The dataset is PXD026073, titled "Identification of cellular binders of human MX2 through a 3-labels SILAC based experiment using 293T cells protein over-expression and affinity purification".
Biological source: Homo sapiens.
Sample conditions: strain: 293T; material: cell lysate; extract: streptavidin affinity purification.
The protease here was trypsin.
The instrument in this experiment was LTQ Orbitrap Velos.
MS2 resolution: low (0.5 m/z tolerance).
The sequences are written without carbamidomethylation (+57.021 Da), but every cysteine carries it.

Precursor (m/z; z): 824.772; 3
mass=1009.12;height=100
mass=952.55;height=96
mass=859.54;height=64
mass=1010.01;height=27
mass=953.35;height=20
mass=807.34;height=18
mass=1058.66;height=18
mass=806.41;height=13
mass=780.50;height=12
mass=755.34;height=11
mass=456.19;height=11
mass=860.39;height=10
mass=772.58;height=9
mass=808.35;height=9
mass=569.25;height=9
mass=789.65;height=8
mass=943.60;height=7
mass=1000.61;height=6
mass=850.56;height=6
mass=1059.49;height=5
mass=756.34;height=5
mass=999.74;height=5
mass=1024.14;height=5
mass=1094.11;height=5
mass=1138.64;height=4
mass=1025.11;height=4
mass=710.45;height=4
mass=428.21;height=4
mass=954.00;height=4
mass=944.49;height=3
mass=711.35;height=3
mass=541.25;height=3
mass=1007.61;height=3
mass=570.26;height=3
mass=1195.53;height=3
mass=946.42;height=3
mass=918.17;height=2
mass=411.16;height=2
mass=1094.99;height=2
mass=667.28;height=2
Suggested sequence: LGDAVIWGTGQLFQAQQDLLHR(+6.02) (fairly high)
PTMs: a heavy SILAC label on R22; Matched intensity: 64%; Backbone bonds with an ion: 6 of 21; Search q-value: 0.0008; Protein: Nuclear pore complex protein Nup160 (NUP160, Q12769); Residues: 744-765; Stretches of unproven order: L1-D3, G8-T9, G10-R22
Fragment annotation:
* 428.21 = a(5)
* 456.19 = b(5)
* 569.25 = b(6)
* 570.26 = b(6) isotope
* 755.34 = b(7)
* 756.34 = b(7) isotope
* 780.50 = y(13)++
* 859.54 = y(15)++
* 952.55 = y(16)++
* 1009.12 = y(17)++
* 1058.66 = y(18)++
* 1094.11 = y(19)++